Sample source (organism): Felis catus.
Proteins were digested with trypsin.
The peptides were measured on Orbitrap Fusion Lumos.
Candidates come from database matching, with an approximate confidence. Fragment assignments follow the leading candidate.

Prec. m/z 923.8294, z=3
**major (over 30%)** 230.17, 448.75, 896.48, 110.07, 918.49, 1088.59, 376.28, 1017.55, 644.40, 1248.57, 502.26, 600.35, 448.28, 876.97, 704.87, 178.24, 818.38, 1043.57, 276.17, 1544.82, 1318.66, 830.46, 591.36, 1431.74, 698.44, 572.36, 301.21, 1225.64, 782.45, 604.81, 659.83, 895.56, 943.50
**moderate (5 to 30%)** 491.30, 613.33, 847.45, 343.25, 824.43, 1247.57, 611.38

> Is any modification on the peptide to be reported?
Yes, namely a TMT 6/10/11-plex tag on the N-terminus, carbamidomethylation on C7 and a TMT 6/10/11-plex tag on K22.

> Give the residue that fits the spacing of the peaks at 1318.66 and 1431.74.
That is a gap of 113.08, so it matches leucine or isoleucine (L/I) (residue mass 113.08).

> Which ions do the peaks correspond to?
immonium H 110.07
tag ion 230.17
y1 376.28
y2 491.30
b3 572.36
y9-NH3^2+ 604.81
y9^2+ 613.33
b6 830.46
y5 847.45
b15^2+ 876.97
y6 918.49
y7 1017.55
y8 1088.59
y9 1225.64
b11 1318.66
b12 1431.74
b13 1544.82

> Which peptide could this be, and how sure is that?
(tmt)-QTIGNSC(cam)GTIGLIHAVANNQDK(tmt) - 99%

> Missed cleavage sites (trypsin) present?
Missed cleavages: none.

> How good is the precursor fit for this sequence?
The calculated m/z equals 923.8288; accordingly, the error equals +0.7 ppm.

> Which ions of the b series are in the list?
b3, b6, b11, b12, b13 and b15.

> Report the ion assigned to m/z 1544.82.
m/z 1544.82 corresponds to b13, i.e. the first 13 residues (QTIGNSCGTIGLI), charge 1+.